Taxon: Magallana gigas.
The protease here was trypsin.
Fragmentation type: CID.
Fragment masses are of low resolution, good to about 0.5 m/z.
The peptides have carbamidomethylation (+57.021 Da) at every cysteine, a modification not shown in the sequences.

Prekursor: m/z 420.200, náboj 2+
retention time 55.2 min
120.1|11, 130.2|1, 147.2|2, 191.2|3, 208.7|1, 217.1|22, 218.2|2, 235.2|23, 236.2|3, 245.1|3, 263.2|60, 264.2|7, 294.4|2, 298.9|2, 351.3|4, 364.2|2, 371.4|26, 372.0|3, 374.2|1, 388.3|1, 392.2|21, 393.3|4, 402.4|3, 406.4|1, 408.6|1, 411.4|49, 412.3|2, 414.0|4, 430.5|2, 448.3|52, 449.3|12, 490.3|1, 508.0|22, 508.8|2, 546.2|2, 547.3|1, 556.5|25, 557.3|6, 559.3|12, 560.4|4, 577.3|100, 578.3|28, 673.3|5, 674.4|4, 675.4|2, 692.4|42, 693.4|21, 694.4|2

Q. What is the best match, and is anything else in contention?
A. FDEPGFK
Conf.: 0.99

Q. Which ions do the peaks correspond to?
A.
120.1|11 unassigned, 130.2|1 unassigned, 147.2|2 y1, 191.2|3 unassigned, 208.7|1 unassigned, 217.1|22 unassigned, 218.2|2 unassigned, 235.2|23 a2, 236.2|3 unassigned, 245.1|3 b2-H2O, 263.2|60 b2, 264.2|7 unassigned, 294.4|2 y2, 298.9|2 unassigned, 351.3|4 y3, 364.2|2 a3, 371.4|26 unassigned, 372.0|3 unassigned, 374.2|1 unassigned, 388.3|1 unassigned, 392.2|21 b3, 393.3|4 b3+i, 402.4|3 unassigned, 406.4|1 unassigned, 408.6|1 unassigned, 411.4|49 parent-H2O^2, 412.3|2 unassigned, 414.0|4 unassigned, 430.5|2 unassigned, 448.3|52 y4, 449.3|12 y4+i, 490.3|1 unassigned, 508.0|22 unassigned, 508.8|2 unassigned, 546.2|2 unassigned, 547.3|1 unassigned, 556.5|25 unassigned, 557.3|6 unassigned, 559.3|12 y5-H2O, 560.4|4 unassigned, 577.3|100 y5, 578.3|28 y5+i, 673.3|5 unassigned, 674.4|4 unassigned, 675.4|2 unassigned, 692.4|42 y6, 693.4|21 b6, 694.4|2 b6+i